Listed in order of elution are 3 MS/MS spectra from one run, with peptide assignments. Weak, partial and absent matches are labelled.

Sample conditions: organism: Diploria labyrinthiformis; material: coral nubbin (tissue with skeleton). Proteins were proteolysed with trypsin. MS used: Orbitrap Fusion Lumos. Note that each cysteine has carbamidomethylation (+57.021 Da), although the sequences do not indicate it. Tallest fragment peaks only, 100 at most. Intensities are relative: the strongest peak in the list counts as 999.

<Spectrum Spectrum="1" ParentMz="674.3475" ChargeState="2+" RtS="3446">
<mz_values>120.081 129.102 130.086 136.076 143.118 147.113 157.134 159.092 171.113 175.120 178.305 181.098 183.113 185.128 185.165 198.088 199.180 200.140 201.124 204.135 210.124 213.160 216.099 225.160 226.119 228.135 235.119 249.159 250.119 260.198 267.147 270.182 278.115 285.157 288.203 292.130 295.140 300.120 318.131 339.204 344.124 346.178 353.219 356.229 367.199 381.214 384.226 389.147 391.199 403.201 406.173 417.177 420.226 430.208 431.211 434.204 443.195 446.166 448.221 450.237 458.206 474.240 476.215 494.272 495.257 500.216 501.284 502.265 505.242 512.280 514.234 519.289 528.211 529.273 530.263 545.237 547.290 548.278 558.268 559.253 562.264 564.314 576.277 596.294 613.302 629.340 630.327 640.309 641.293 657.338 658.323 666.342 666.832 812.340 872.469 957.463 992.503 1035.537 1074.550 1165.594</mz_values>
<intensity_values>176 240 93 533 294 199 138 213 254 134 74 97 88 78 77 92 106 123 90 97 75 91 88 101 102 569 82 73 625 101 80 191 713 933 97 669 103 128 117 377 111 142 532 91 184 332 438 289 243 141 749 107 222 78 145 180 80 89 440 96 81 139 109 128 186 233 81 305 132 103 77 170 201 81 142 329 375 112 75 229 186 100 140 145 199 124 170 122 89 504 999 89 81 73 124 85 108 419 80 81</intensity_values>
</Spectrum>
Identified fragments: -
Interpretation: not identified
Precursor neutral mass: 1346.680 Da

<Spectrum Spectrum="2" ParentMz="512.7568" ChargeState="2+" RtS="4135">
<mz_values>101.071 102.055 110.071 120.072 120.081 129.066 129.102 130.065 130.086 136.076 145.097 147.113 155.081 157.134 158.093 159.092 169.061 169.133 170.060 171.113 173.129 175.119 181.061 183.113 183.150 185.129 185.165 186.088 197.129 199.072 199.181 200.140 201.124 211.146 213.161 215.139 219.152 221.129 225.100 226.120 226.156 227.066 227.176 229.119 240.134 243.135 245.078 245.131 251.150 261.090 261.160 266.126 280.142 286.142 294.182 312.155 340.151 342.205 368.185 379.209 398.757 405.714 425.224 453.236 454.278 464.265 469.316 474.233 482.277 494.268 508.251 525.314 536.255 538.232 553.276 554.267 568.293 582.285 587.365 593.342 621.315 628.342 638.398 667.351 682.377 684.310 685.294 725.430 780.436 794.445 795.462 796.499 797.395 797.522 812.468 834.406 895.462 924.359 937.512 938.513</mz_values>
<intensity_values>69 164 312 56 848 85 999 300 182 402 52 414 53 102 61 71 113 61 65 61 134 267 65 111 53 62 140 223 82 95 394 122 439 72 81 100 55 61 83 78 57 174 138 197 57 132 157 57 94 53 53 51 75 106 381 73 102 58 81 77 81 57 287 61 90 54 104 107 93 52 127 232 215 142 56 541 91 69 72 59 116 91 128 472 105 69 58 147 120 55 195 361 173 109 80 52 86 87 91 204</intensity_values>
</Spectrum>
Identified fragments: {"147.113": "y1", "294.182": "y2", "425.224": "y3", "554.267": "y4", "667.351": "y5", "780.436": "y6", "895.462": "y7", "245.078": "b2", "129.102": "y1-18", "130.086": "y1-17", "536.255": "y4-18", "227.066": "b2-18", "340.151": "b3-18", "453.236": "b4-18", "582.285": "b5-18", "102.055": "a1", "342.205": "int(DLL)", "120.081": "imm F"}
Interpretation: EDLLEMFK - 99%
Modifications: none; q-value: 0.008; Precursor neutral mass: 1023.499 Da

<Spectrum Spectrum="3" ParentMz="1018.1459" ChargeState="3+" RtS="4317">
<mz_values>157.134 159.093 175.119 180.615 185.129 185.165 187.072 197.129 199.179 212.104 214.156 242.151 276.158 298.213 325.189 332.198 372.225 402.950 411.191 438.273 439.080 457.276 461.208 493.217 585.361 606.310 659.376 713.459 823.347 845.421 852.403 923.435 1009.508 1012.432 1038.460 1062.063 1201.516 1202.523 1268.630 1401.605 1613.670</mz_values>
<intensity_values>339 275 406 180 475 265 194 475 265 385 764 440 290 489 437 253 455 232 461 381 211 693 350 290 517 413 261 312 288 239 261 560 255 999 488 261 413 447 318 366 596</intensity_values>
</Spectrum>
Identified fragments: {"175.119": "y1", "493.217": "y4", "606.310": "y5", "923.435": "y7", "1038.460": "y8", "1201.516": "y9", "1401.605": "y11", "1613.670": "y13", "1012.432": "y17^2", "185.129": "b2", "298.213": "b3", "157.134": "a2", "411.191": "int(PPES)", "461.208": "int(APYE)", "159.093": "imm W", "1202.523": "y9 iso1"}
Interpretation: ALIISAPYEAPPESPDAEYDMWLCTGR - 90%
Modifications: only the fixed ones; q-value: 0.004; Precursor neutral mass: 3051.416 Da